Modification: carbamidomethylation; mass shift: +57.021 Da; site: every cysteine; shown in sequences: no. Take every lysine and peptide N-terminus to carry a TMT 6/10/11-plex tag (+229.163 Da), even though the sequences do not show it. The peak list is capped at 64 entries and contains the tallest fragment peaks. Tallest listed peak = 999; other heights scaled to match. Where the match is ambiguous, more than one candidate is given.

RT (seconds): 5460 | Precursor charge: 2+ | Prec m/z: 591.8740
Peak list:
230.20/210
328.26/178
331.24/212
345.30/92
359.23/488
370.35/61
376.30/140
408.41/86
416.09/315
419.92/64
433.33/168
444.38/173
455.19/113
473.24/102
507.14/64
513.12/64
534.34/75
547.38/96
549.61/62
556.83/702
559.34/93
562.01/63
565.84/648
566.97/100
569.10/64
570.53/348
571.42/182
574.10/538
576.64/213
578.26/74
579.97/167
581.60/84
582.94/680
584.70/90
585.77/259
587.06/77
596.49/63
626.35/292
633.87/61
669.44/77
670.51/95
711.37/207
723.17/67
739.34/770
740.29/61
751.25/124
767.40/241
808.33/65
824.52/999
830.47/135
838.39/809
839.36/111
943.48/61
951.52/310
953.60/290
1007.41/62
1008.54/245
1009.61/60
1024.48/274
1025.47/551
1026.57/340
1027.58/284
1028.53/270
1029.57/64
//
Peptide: EGPLLVLGR
Estimated confidence: confident, 99%
Next best: none
Mods: only the fixed ones
Mass error: -0.0 ppm
Explained intensity: 43%
Cleavages seen: 8 of 8
Protein's organism: Mus musculus
Residues the ladder does not order: none
Peak assignments: 824.52: y8, 838.39: b6, 739.34: b5, 582.94: precursor-H2O 2+, 359.23: b1, 416.09: b2, 951.52: b7, 626.35: b4, 1008.54: b8, 767.40: y7, 331.24: a1, 444.38: y4, 839.36: b6 iso1, 670.51: y6, 345.30: y3, 513.12: b3, 740.29: b5 iso1, 1009.61: b8 iso1

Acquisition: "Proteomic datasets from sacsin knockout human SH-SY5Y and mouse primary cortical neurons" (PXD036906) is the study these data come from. The sample analysed here came from Mus musculus. Enzyme: trypsin. Fragmentation: CID. Fragment tolerance: 0.5 m/z.